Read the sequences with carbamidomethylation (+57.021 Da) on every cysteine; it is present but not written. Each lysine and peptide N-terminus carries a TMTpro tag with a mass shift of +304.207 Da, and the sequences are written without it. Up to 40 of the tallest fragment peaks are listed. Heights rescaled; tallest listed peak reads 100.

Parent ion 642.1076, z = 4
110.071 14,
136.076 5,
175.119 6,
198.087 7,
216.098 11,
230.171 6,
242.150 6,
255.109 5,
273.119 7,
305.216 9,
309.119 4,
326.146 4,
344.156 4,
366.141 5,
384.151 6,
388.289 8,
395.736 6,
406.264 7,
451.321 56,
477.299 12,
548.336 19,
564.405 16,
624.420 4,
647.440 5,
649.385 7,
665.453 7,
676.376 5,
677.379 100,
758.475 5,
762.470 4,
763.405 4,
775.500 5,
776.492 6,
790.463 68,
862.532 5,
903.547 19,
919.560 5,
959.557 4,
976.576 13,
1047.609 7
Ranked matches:
1. TAAELLQSQGSQAGGSQT(-h2o)LK	0.70
2. TAAELLQSQGSQAGGS(-h2o)QTLK	0.15
3. anything else	0.15
Protein: Septin-6 (SEPTIN6, Q14141); Organism: Homo sapiens
Interpreted peaks for the first candidate: 451.32 [y1], 564.41 [y2], 647.44 [y3], 775.50 [y4], 862.53 [y5], 919.56 [y6], 976.58 [y7], 1047.61 [y8], 406.26 [b1], 477.30 [b2], 548.34 [b3], 677.38 [b4], 790.46 [b5], 903.55 [b6], 758.48 [y4-NH3], 959.56 [y7-NH3], 649.39 [a4], 762.47 [a5], 198.09 [int. QS-H2O], 216.10 [int. QS], 242.15 [int. LQ], 255.11 [int. SQG-H2O], 273.12 [int. SQG], 326.15 [int. QSQ-H2O], 344.16 [int. QSQ], 305.22 [intact tag]

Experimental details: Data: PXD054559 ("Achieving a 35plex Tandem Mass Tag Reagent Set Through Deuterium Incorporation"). Sample from Homo sapiens. Recorded for this sample: material: cells. Proteins were cut into peptides with trypsin. Fragmentation: HCD.